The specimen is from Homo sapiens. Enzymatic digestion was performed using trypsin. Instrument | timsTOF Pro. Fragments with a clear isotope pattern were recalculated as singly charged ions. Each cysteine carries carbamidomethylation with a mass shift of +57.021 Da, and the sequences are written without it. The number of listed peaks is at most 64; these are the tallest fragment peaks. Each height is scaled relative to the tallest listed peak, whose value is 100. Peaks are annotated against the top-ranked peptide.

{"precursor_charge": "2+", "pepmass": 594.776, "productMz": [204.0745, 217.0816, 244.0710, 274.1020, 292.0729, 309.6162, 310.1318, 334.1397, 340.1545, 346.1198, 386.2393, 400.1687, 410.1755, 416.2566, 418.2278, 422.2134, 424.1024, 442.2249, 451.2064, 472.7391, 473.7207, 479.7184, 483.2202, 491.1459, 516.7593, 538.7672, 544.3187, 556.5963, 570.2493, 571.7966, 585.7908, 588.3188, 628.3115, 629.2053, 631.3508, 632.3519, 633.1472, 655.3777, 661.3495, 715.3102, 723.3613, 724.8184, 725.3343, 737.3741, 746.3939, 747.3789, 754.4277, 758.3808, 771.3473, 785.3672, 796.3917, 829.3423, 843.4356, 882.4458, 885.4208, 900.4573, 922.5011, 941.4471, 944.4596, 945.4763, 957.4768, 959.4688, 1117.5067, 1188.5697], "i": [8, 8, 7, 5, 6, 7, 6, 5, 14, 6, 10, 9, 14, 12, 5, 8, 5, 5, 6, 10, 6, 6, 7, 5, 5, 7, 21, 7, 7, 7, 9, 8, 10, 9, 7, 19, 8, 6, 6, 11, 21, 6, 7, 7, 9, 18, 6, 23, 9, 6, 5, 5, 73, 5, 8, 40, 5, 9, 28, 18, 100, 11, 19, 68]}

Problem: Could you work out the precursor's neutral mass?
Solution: 1187.537 Da, the result of (m/z minus 1.00728) times 2.

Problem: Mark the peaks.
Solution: 957.4768 y9, 843.4356 y7, 900.4573 y8, 544.3187 y4, 1117.5067 y10, 416.2566 y3, 746.3939 y6, 422.2134 y7^2, 631.3508 y5, 346.1198 b4, 882.4458 y8-18, 442.2249 y8-17^2

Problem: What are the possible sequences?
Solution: ACGGPDSQIQR - secure

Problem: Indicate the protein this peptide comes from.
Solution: Hemicentin-1 (HMCN1, Q96RW7), residues 4795 to 4805.

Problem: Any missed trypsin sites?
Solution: No.

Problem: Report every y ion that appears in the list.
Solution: y3, y4, y5, y6, y7, y8, y9 and y10.

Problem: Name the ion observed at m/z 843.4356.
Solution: mz=843.4356; ion=y7; description=the last 7 residues (PDSQIQR), charge 1+